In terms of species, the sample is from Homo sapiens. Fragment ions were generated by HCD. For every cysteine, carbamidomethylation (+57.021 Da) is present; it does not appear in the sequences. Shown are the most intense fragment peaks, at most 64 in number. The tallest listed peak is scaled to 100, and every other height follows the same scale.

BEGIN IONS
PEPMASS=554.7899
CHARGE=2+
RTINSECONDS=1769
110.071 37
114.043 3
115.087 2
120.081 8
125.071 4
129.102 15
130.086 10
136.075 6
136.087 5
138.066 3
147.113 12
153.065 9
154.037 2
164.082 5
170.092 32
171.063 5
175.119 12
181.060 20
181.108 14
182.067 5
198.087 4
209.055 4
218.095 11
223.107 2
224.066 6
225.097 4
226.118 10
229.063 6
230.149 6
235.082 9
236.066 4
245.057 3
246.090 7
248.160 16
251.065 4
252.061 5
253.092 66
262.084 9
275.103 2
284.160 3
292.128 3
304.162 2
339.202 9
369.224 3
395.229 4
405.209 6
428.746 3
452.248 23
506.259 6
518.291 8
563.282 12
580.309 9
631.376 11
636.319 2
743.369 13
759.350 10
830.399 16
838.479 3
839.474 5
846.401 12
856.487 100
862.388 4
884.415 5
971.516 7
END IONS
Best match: HDPQLLTER
Confidence: 0.99
Chemical formula: C47H77N15O16; Calculated mass: 1107.5673 Da; Backbone bonds with an ion: 7 of 8; From protein: Aspartate--tRNA ligase, cytoplasmic (DARS1, P14868); Protein's organism: Homo sapiens
Fragment matches: Imm-H 110.07, y1 175.12, a2 225.10, internal-PQ 226.12, b2-H2O 235.08, b2 253.09, y2 304.16, internal-PQL 339.20, y3 405.21, y7++ 428.75, y4 518.29, y5 631.38, y7-H2O 838.48, y7 856.49, y8 971.52